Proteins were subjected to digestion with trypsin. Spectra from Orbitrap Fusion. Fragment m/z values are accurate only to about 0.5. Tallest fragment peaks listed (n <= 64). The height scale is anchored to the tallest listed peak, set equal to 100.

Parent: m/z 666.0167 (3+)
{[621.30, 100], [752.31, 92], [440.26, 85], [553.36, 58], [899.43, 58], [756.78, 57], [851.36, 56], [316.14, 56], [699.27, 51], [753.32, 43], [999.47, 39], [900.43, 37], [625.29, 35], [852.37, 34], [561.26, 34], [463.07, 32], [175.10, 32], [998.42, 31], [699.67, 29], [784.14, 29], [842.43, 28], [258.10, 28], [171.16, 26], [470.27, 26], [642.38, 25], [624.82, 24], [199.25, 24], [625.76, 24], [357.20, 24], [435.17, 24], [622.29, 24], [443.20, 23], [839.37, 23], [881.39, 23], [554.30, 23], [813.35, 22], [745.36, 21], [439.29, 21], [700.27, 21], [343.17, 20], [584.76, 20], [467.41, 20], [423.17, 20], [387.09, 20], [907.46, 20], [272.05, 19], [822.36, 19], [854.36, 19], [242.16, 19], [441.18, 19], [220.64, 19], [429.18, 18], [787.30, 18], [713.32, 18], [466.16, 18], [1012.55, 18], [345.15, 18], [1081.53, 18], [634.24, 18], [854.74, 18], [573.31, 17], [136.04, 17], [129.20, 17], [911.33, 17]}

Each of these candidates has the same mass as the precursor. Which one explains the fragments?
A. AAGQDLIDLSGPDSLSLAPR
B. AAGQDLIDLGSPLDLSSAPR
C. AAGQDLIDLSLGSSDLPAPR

Answer: C
Matched b and y ions by option: 7 for A, 8 for B and 11 for C.

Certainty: 99%
Annotated peaks: y1 (175.10), y4(2+) (220.64), y2 (272.05), y3 (343.17), y4 (440.26), y4+i (441.18), b5 (443.20), y5 (553.36), y5+i (554.30), b13(2+) (621.30), b15-H2O(2+) (713.32), y8 (842.43), y9-H2O (881.39), y9 (899.43), y9+i (900.43), y10 (1012.55), y11-H2O (1081.53)